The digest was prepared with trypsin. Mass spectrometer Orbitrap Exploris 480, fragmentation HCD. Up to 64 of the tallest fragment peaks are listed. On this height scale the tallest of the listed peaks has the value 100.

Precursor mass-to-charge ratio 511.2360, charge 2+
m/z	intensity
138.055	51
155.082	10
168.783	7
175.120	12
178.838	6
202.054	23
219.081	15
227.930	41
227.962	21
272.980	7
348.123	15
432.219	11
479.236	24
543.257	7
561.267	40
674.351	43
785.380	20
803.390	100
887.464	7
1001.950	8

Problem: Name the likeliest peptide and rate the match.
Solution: AM(+15.99)ELEQER [secure]

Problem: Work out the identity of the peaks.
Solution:
ion	m/z
y_6	803.390
y_5	674.351
y_4	561.267
parent-CH4SO²⁺	479.236
y_6-H2O	785.380
b_2	219.081
b_3	348.123
y_1	175.120
y_3	432.219
b_2-CH4SO	155.082
y_4-H2O	543.257

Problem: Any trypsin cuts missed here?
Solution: None.